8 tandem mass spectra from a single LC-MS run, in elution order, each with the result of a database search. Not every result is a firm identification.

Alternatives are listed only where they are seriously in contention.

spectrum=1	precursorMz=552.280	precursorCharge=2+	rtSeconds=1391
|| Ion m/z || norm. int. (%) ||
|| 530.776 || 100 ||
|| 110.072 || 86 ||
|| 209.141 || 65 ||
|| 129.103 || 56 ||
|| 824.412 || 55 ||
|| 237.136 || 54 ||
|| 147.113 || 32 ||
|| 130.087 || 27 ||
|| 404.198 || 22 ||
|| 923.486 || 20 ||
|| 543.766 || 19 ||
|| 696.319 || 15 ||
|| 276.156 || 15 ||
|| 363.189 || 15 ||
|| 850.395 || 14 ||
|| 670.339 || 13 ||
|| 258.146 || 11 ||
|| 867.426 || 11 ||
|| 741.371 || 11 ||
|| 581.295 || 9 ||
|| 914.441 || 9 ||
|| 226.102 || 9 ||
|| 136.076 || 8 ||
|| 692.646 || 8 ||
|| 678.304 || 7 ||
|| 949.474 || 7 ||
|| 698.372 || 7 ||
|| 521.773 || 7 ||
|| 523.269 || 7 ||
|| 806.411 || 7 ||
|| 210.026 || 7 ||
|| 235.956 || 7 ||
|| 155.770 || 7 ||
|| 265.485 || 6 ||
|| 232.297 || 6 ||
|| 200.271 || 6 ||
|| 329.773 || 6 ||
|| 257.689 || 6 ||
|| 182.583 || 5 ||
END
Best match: HVK(+43.01)DFASEK
Chance of being right: 50%
Alternative assignments: (+43.01)-HVKDFASEK (40%)
The site of the modification is ambiguous.
Measured neutral mass: 1102.545 Da
Assigned peaks under the best match: 147.113 is y(1), 276.156 is y(2), 363.189 is y(3), 581.295 is y(5), 696.319 is y(6), 867.426 is y(7), 237.136 is b(2), 523.269 is b(4), 670.339 is b(5), 741.371 is b(6), 129.103 is y(1)-18, 130.087 is y(1)-17, 258.146 is y(2)-18, 850.395 is y(7)-17, 949.474 is y(8)-17, 209.141 is a(2), 543.766 is precursor-17^2, 110.072 is imm(H)

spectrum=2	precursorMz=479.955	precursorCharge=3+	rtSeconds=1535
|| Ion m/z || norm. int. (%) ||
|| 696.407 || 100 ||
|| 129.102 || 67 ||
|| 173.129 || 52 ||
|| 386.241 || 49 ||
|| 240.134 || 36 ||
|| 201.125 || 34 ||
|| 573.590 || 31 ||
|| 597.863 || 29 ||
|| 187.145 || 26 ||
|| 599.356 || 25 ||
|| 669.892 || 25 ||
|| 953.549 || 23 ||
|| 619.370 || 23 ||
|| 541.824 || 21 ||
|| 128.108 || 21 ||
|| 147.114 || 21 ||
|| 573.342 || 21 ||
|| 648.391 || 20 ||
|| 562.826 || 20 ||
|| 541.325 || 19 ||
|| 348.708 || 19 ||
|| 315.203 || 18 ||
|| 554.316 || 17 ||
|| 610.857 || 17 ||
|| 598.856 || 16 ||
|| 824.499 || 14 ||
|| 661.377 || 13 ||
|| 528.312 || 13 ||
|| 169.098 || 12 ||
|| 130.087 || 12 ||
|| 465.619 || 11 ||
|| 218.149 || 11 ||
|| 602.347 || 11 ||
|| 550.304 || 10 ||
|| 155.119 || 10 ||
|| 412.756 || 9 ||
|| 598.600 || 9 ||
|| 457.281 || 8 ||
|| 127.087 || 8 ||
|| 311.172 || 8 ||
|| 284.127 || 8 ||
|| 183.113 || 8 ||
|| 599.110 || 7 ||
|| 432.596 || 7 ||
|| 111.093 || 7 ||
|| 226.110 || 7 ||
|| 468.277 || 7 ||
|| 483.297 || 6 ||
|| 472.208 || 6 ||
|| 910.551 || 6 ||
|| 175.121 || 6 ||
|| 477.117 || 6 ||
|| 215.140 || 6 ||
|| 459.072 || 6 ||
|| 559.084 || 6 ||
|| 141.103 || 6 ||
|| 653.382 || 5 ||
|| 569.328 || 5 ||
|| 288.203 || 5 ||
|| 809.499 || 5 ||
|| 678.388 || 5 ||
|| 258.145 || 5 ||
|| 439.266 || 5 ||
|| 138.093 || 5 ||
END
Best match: VTIK(+43.01)EKPAAAPAAK
Chance of being right: 85%
Alternative assignments: none of these (15%)
Measured neutral mass: 1436.843 Da
Residues whose order the peaks leave open: P11-A12
Assigned peaks: 147.114 is y(1), 218.149 is y(2), 386.241 is y(4), 457.281 is y(5), 528.312 is y(6), 599.356 is y(7), 696.407 is y(8), 348.708 is y(8)^2, 824.499 is y(9), 412.756 is y(9)^2, 953.549 is y(10), 562.826 is y(11)^2, 619.370 is y(12)^2, 669.892 is y(13)^2, 201.125 is b(2), 910.551 is b(8), 610.857 is b(12)^2, 129.102 is y(1)-18, 130.087 is y(1)-17, 554.316 is y(11)-17^2, 661.377 is y(13)-17^2, 183.113 is b(2)-18, 602.347 is b(12)-17^2, 173.129 is a(2), 141.103 is internal-PA-28, 169.098 is internal-PA, 187.145 is internal-TI-28, 215.140 is internal-TI, 240.134 is internal-PAA, 258.145 is internal-EK, 311.172 is internal-PAAA

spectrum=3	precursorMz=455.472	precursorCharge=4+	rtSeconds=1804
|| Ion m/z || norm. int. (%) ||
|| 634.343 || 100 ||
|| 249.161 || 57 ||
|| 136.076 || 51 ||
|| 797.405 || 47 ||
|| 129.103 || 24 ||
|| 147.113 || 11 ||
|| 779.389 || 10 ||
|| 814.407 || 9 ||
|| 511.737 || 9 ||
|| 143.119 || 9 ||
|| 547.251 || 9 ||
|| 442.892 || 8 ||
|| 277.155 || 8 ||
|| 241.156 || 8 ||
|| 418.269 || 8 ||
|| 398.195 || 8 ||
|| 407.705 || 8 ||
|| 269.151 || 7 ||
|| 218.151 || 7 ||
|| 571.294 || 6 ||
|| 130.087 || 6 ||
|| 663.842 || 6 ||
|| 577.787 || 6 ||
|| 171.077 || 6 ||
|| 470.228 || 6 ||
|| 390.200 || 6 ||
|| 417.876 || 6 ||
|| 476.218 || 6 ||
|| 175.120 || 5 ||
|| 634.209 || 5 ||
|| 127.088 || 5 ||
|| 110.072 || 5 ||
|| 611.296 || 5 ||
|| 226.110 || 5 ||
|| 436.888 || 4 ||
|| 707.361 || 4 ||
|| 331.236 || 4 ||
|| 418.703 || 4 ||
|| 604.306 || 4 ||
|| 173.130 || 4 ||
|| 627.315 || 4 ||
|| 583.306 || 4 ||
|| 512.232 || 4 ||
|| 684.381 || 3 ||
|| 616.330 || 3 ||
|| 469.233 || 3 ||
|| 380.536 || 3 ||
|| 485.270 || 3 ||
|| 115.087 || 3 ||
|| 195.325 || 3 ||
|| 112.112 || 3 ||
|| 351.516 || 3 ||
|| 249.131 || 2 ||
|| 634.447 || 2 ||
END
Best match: (+26.02)-LEEAEKAADESERGMK
Chance of being right: 85%
Alternative assignments: none of these (15%)
Measured neutral mass: 1817.859 Da
Residues whose order the peaks leave open: L1-E2, S11-M15
Assigned peaks: 147.113 is y(1), 707.361 is y(6), 418.703 is y(7)^2, 476.218 is y(8)^2, 511.737 is y(9)^2, 547.251 is y(10)^2, 611.296 is y(11)^2, 269.151 is b(2), 398.195 is b(3), 469.233 is b(4), 797.405 is b(7), 129.103 is y(1)-18, 130.087 is y(1)-17, 779.389 is b(7)-18, 390.200 is b(7)-18^2, 112.112 is a(1), 241.156 is a(2)

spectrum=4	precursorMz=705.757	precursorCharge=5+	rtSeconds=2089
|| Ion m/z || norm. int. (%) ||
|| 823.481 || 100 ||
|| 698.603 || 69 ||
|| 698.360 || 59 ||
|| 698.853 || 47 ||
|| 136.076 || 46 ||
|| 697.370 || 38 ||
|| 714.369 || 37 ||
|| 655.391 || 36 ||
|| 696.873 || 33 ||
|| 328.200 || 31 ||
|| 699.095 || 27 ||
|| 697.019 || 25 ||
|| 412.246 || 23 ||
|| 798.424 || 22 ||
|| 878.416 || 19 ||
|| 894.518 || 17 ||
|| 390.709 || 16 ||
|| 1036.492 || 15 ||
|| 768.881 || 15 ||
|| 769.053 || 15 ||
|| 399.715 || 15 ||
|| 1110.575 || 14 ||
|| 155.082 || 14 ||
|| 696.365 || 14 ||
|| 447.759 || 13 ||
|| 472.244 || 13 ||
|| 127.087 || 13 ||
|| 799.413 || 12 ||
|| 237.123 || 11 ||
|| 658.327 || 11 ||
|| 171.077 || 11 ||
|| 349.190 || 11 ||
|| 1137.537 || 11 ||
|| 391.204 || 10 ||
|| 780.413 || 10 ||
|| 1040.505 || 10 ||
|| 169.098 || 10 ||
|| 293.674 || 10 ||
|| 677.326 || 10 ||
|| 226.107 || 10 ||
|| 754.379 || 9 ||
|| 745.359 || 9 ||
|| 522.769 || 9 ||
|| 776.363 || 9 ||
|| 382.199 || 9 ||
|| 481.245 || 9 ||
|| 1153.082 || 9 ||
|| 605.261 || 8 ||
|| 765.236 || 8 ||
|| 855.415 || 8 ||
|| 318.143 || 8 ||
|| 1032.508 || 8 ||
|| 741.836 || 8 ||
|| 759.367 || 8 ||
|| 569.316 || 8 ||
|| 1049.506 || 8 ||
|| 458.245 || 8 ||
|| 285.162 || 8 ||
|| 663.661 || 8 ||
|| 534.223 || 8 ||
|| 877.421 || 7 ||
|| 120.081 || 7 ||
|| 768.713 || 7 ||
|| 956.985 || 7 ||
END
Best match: K(+43.01)RSPGQTYTSAPASHGPAPYPGYSEAPAPASKPR
Chance of being right: 20%
Alternative assignments: (+43.01)-KRSPGQTYTSAPASHGPAPYPGYSEAPAPASKPR (20%); none of these (60%)
The site of the modification is ambiguous.
Measured neutral mass: 3523.749 Da
Assigned peaks under the best match: 655.391 is y(6), 328.200 is y(6)^2, 823.481 is y(8), 412.246 is y(8)^2, 894.518 is y(9), 447.759 is y(9)^2, 1110.575 is y(11), 714.369 is y(14)^2, 956.985 is y(19)^2, 1153.082 is y(23)^2, 769.053 is y(23)^3, 855.415 is y(26)^3, 569.316 is b(5), 285.162 is b(5)^2, 697.370 is b(6), 349.190 is b(6)^2, 798.424 is b(7), 399.715 is b(7)^2, 481.245 is b(8)^2, 1049.506 is b(20)^2, 780.413 is b(7)-18, 390.709 is b(7)-18^2, 391.204 is b(7)-17^2, 472.244 is b(8)-18^2, 522.769 is b(9)-18^2, 1040.505 is b(20)-18^2, 127.087 is internal-PG-28, 155.082 is internal-PG, 169.098 is internal-AP, 318.143 is internal-YPG, 534.223 is internal-PGYSE, 605.261 is internal-PGYSEA, 136.076 is imm(Y)

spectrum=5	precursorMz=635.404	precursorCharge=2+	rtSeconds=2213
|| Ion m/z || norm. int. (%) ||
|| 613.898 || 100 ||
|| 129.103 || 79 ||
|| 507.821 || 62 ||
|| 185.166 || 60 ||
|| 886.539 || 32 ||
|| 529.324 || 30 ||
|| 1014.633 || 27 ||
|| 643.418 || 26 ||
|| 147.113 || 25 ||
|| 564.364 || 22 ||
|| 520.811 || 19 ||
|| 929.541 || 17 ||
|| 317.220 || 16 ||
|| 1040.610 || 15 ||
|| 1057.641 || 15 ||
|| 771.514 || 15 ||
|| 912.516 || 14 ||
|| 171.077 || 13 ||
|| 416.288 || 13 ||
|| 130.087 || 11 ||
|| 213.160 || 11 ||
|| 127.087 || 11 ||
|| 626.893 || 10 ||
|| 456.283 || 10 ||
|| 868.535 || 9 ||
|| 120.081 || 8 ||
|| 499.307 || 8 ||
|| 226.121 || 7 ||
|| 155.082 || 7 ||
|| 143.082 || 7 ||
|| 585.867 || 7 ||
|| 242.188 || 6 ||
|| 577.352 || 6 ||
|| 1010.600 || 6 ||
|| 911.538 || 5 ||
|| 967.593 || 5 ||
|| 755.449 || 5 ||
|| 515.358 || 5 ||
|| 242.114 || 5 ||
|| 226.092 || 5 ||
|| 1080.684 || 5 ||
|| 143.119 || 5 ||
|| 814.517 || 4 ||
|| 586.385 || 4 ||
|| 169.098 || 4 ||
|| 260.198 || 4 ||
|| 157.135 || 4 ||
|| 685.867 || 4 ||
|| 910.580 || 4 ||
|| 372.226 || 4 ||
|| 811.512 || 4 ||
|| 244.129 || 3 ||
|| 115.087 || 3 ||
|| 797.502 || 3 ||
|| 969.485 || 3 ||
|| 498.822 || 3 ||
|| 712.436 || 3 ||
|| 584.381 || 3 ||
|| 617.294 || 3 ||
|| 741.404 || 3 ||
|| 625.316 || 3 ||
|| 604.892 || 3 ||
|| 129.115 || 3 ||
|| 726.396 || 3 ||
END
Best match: VIKDK(+43.01)GAVVGIK
Chance of being right: 85%
Alternative assignments: none of these (15%)
Measured neutral mass: 1268.793 Da
Residues whose order the peaks leave open: G6-A7
Assigned peaks: 147.113 is y(1), 260.198 is y(2), 317.220 is y(3), 416.288 is y(4), 515.358 is y(5), 643.418 is y(7), 814.517 is y(8), 929.541 is y(9), 1057.641 is y(10), 529.324 is y(10)^2, 585.867 is y(11)^2, 213.160 is b(2), 456.283 is b(4), 755.449 is b(7), 1010.600 is b(10), 129.103 is y(1)-18, 130.087 is y(1)-17, 242.188 is y(2)-18, 911.538 is y(9)-18, 912.516 is y(9)-17, 1040.610 is y(10)-17, 520.811 is y(10)-17^2, 577.352 is y(11)-17^2, 185.166 is a(2), 626.893 is precursor-17^2, 244.129 is internal-KD

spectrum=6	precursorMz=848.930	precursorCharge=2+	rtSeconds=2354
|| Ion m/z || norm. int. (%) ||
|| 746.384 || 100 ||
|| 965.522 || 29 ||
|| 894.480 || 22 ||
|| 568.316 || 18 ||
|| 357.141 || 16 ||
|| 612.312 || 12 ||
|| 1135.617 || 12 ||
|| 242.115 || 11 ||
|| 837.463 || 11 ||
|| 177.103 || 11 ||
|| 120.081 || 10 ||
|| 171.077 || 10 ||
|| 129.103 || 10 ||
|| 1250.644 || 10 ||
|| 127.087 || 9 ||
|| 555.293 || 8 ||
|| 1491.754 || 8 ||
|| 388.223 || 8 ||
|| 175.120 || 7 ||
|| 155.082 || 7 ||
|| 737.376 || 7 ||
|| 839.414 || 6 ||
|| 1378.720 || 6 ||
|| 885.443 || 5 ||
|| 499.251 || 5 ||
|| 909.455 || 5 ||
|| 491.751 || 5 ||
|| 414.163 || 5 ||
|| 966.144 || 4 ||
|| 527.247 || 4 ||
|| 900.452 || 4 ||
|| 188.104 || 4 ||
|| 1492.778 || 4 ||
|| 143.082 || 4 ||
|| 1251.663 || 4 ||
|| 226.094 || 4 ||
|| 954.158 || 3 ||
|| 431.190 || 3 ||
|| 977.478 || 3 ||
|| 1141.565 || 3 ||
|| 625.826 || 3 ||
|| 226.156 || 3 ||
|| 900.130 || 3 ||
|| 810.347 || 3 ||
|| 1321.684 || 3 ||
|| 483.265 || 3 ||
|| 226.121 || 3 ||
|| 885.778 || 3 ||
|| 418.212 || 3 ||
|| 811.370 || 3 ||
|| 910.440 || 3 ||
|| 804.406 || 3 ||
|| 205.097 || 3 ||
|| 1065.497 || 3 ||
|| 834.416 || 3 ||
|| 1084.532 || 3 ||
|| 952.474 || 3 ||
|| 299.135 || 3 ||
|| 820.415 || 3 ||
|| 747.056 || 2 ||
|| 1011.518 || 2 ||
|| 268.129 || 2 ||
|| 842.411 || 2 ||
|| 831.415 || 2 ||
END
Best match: GFPGSDGIAGPKGPPGER isolated at M+1
Chance of being right: 99%
Alternative assignments: none
Measured neutral mass: 1695.845 Da (M+1 peak)
Residues whose order the peaks leave open: G1-F2, P3-S5, G7-I8, P11-K12, P14-E17
Assigned peaks: 175.120 is y(1), 555.293 is y(5), 612.312 is y(6), 837.463 is y(8), 894.480 is y(9), 965.522 is y(10), 483.265 is y(10)^2, 1135.617 is y(12), 568.316 is y(12)^2, 1250.644 is y(13), 625.826 is y(13)^2, 1491.754 is y(16), 746.384 is y(16)^2, 205.097 is b(2), 1084.532 is b(12), 1141.565 is b(13), 737.376 is y(16)-18^2, 177.103 is a(2), 839.414 is precursor-18^2, 127.087 is internal-PG-28, 155.082 is internal-PG, 226.121 is internal-AGP, 226.156 is internal-PK, 242.115 is internal-PGS, 357.141 is internal-PGSD, 414.163 is internal-PGSDG, 527.247 is internal-PGSDGI, 120.081 is imm(F)

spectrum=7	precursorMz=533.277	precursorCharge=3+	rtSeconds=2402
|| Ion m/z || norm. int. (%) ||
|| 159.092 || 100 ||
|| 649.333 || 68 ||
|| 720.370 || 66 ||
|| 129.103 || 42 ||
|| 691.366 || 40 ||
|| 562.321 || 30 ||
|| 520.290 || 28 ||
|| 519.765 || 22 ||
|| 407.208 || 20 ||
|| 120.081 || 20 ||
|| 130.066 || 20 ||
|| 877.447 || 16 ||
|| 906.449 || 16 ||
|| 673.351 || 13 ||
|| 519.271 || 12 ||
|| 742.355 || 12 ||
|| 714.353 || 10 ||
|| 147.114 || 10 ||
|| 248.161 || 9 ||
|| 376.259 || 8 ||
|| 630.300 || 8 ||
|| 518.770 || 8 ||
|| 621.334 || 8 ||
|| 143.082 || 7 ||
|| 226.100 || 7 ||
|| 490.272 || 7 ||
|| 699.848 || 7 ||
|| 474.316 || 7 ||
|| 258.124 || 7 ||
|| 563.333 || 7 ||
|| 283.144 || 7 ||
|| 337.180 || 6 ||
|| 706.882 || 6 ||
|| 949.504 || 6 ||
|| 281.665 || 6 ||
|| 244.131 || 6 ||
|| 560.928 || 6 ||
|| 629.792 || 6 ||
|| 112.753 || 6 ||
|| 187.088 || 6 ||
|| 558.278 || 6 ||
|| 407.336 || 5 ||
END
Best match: RSYIEAWEADKTK isolated at M+1
Chance of being right: 99%
Alternative assignments: none
Measured neutral mass: 1596.809 Da (M+1 peak)
Residues whose order the peaks leave open: R1-Y3, A9-D10
Assigned peaks: 147.114 is y(1), 248.161 is y(2), 376.259 is y(3), 562.321 is y(5), 281.665 is y(5)^2, 691.366 is y(6), 877.447 is y(7), 407.208 is b(3), 520.290 is b(4), 649.333 is b(5), 720.370 is b(6), 906.449 is b(7), 129.103 is y(1)-18, 673.351 is y(6)-18, 337.180 is y(6)-18^2, 244.131 is internal-DK, 258.124 is internal-AW, 159.092 is imm(W)

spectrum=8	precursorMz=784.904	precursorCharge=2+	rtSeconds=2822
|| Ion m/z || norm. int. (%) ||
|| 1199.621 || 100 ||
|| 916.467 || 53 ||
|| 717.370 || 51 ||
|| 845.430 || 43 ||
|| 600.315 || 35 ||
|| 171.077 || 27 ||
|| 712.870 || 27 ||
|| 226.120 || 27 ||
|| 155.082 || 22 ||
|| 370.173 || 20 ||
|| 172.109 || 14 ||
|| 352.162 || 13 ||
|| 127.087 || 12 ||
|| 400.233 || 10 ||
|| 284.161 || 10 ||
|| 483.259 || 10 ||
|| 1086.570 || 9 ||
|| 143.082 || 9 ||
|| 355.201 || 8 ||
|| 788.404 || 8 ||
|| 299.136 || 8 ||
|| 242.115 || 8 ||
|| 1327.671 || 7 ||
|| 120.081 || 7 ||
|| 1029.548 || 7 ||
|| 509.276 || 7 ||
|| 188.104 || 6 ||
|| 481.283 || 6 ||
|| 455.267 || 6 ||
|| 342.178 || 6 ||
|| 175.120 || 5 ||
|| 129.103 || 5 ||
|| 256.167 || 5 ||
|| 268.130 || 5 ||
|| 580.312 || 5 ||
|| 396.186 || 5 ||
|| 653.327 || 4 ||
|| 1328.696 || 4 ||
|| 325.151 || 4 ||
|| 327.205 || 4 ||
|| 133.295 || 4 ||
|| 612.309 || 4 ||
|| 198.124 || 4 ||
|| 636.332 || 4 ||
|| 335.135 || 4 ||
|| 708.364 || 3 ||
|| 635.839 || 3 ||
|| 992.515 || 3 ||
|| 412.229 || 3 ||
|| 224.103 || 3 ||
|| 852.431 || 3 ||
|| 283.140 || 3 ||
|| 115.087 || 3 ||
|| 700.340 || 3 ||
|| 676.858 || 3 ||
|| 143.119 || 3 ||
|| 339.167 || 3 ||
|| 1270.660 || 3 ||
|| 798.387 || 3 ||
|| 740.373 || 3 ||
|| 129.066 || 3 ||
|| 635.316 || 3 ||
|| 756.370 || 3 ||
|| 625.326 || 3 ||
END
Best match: GSPGAP(+15.99)GIAGAP(+15.99)GFPGAR
Chance of being right: 40%
Alternative assignments: none of these (60%)
Measured neutral mass: 1567.793 Da
Assigned peaks: 175.120 is y(1), 400.233 is y(4), 717.370 is y(7), 788.404 is y(8), 845.430 is y(9), 916.467 is y(10), 1029.548 is y(11), 1086.570 is y(12), 1199.621 is y(13), 600.315 is y(13)^2, 1270.660 is y(14), 635.839 is y(14)^2, 1327.671 is y(15), 712.870 is y(16)^2, 242.115 is b(3), 299.136 is b(4), 370.173 is b(5), 653.327 is b(8), 852.431 is b(11), 700.340 is y(7)-17, 224.103 is b(3)-18, 352.162 is b(5)-18, 635.316 is b(8)-18, 342.178 is a(5), 127.087 is internal-PG-28, 129.066 is internal-GA, 143.082 is internal-P(+15.99)G-28, 155.082 is internal-PG, 171.077 is internal-P(+15.99)G, 226.120 is internal-PGA, 284.161 is internal-P(+15.99)GI, 339.167 is internal-PGAP(+15.99), 355.201 is internal-AP(+15.99)GI, 396.186 is internal-PGAP(+15.99)G, 483.259 is internal-P(+15.99)GIAGA, 509.276 is internal-PGAP(+15.99)GI, 120.081 is imm(F)

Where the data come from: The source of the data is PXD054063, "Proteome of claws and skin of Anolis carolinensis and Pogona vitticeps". Organisms in this study: Anolis carolinensis and Pogona vitticeps. The study tests whether genes linked to claws (hair keratin homologs and epidermal differentiation complex genes EDYM1 and EDCCs) are expressed as proteins in lizard claws. Claws or claw-bearing toes and skin of the green anole and bearded dragon were compared by shotgun proteomics. Tissue lysed in urea/thiourea/CHAPSO/DTT at 70 °C, homogenized, reduced, alkylated, SP3 bead cleanup, trypsin/LysC digestion, SPE; nano-LC Ultimate 3000 with Orbitrap Exploris 480 and FAIMS. Sample conditions: material: back skin. Digestion: trypsin. Instrument = Orbitrap Exploris 480; fragmentation = HCD.